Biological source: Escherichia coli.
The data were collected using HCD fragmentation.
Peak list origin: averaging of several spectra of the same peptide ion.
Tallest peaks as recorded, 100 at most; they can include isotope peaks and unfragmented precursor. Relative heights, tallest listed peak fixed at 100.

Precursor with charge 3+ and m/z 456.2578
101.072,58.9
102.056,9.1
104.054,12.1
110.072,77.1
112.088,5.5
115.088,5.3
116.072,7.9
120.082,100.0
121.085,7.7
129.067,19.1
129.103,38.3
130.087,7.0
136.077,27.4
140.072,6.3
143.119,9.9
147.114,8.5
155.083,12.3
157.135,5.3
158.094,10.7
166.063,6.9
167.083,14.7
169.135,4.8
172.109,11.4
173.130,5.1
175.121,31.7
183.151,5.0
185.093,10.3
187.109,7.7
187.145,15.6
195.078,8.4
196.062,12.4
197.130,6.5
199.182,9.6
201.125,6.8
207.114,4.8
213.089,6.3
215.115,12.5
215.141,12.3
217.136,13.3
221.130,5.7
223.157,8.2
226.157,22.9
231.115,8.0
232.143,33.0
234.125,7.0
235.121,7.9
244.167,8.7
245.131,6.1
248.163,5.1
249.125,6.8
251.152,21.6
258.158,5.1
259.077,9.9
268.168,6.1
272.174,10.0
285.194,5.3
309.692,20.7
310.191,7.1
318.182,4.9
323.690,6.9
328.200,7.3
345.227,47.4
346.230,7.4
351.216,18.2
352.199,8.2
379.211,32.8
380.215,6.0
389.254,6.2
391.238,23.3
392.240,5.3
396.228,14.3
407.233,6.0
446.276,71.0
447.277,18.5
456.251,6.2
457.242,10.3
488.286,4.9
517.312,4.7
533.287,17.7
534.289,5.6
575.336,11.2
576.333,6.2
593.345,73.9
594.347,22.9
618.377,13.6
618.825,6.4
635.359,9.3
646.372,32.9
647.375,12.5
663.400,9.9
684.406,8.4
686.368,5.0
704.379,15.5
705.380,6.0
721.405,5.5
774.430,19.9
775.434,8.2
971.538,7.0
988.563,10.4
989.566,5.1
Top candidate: GALHPGLQFTLGR (confidence 0.99)
Formula: C62H99N19O16
Matched intensity: 67%
Order not fixed by the main ion series: G1-A2, L3-H4, P5-G6
Assigned peaks: 120.08: F immonium; 110.07: H immonium; 593.35: y5; 446.28: y4; 101.07: a2; 345.23: y3; 232.14: y2; 646.37: b7; 379.21: b4; 175.12: y1; 594.35: y5 isotope; 251.15: int(LH); 774.43: b8; 129.07: b2; 447.28: y4 isotope; 351.22: a4; 533.29: b6; 187.15: int(TL-CO); 704.38: y6-NH3; 396.23: int(PGLQ); 618.38: a7; 215.12: y2-NH3; 647.38: b7 isotope; 155.08: int(PG); 215.14: int(TL); 575.34: y5-H2O; 158.09: y1-NH3; 988.56: y9; 775.43: b8 isotope; 352.20: y6-H2O++; 223.16: int(LH-CO); 231.12: int(FT-H2O); 235.12: int(HP); 121.09: F immonium isotope; 346.23: y3 isotope; 328.20: y3-NH3; 971.54: y9-NH3; 323.69: b7++; 249.13: int(FT); 197.13: int(TL-H2O); 576.33: y5-H2O isotope; 268.17: int(PGL); 380.22: b4 isotope; 705.38: y6-NH3 isotope; 221.13: int(FT-CO); 534.29: b6 isotope; 112.09: R-NH3 immonium; 721.41: y6; 989.57: y9 isotope